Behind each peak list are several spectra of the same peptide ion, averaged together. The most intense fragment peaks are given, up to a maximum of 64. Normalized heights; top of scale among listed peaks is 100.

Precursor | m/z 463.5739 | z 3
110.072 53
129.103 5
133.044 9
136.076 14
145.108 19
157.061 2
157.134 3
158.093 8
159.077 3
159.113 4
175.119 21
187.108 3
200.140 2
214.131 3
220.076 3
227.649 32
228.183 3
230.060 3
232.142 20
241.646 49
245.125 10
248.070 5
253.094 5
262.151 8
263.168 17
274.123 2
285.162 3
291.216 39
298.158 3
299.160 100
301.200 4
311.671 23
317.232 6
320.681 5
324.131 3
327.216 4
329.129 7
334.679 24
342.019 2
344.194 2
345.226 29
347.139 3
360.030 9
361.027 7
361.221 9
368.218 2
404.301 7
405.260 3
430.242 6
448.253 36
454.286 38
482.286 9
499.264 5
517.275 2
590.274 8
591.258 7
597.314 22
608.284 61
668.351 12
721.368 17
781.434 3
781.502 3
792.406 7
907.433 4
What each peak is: 110.07 -> H immonium, 133.04 -> C(cam) immonium, 145.11 -> whole tag, 158.09 -> y1-NH3, 159.11 -> int. SV-CO, 175.12 -> y1, 187.11 -> int. SV, 220.08 -> int. C[Carbamidomethyl]S-CO, 230.06 -> int. C[Carbamidomethyl]S-H2O, 232.14 -> b1, 241.65 -> b3²⁺, 245.13 -> y2-NH3, 248.07 -> int. C[Carbamidomethyl]S, 253.09 -> int. HD, 262.15 -> y2, 274.12 -> int. LC[Carbamidomethyl], 299.16 -> b4²⁺, 317.23 -> a2, 324.13 -> int. HDA, 327.22 -> b2-H2O, 329.13 -> int. C[Carbamidomethyl]SV-H2O, 334.68 -> b5²⁺, 344.19 -> y3-NH3, 345.23 -> b2, 347.14 -> int. C[Carbamidomethyl]SV, 361.22 -> y3, 430.24 -> y4-H2O, 448.25 -> y4, 454.29 -> a3, 482.29 -> b3, 590.27 -> y5-H2O, 591.26 -> y5-NH3, 597.31 -> b4, 608.28 -> y5, 668.35 -> b5, 721.37 -> y6, 781.43 -> b6, 792.41 -> y7, 907.43 -> y8
Putative IDs:
#1 [iTRAQ4plex]-SIHDALC[Carbamidomethyl]SVSR (prob. 99%)

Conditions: Taxon: Plasmodium falciparum. Acquired with HCD fragmentation.